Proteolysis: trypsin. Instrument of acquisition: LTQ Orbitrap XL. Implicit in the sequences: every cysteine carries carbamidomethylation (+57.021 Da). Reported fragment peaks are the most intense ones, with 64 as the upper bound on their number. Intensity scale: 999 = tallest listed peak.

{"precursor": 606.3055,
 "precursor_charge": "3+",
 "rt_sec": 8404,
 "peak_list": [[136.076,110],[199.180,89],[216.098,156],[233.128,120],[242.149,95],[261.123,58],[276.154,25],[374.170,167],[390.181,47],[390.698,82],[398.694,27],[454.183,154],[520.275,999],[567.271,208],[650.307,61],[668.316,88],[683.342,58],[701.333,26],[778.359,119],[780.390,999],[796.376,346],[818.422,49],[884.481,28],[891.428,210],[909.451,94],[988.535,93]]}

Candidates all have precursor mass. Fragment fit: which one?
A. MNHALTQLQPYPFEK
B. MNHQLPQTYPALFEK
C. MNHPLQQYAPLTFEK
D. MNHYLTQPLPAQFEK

Answer: A
Matched fragment ions of the b and y series: 11 for A, 1 for B, 1 for C and 1 for D.

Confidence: 0.99
Peak identities: {"136.076": "imm Y", "233.128": "int(PY-28)", "242.149": "int(QL)", "261.123": "int(PY)", "276.154": "y2", "374.170": "int(PFE)", "390.181": "b7-17(2+)", "390.698": "y6(2+)", "398.694": "b7(2+)", "454.183": "b4", "520.275": "y4", "567.271": "b5", "650.307": "b6-18", "668.316": "b6", "683.342": "y5", "778.359": "b7-18", "780.390": "y6", "796.376": "b7", "891.428": "y7-17", "909.451": "b8"}